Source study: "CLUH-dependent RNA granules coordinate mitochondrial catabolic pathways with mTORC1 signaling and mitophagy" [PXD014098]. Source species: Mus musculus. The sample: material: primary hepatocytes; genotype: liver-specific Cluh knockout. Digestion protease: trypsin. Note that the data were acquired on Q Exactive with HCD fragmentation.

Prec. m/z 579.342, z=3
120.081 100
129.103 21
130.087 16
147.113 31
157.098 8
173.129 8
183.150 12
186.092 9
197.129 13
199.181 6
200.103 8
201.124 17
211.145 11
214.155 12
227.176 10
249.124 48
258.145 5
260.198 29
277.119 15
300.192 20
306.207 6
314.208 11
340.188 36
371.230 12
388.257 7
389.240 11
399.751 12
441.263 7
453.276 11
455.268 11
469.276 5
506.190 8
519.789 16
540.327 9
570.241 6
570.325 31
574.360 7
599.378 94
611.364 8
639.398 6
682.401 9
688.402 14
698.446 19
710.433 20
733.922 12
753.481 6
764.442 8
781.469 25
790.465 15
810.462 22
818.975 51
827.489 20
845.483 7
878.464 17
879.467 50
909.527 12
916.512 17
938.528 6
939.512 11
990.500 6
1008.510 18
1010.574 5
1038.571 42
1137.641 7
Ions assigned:
147.11  y1
260.20  y2
389.24  y3
599.38  y5
300.19  y5 2+
698.45  y6
827.49  y7
733.92  y13 2+
790.47  y14 2+
818.98  y15 2+
157.10  b2
540.33  b5
639.40  b6
710.43  b7
781.47  b8
909.53  b9
455.27  b9 2+
1038.57  b10
519.79  b10 2+
1137.64  b11
130.09  y1-NH3
371.23  y3-H2O
810.46  y7-NH3
938.53  y8-NH3
469.28  y8-H2O 2+
764.44  b8-NH3
129.10  a2
1010.57  a10
183.15  int PI-CO
197.13  int VP
200.10  int AQ
211.15  int PI
340.19  int PIE
Likeliest peptide: VGLNRVAAQEVPIEIK
Posterior probability: 0.99
Next best: none
Formula: C77H134N22O23; Theoretical neutral mass: 1734.9992 Da; Bonds covered: 13 of 15; Protein: Acyl-coenzyme A thioesterase 8 (Acot8, P58137); Protein's organism: Mus musculus; Precursor neutral mass: 1735.004 Da; Residues the ladder does not order: N4-R5, P12-I13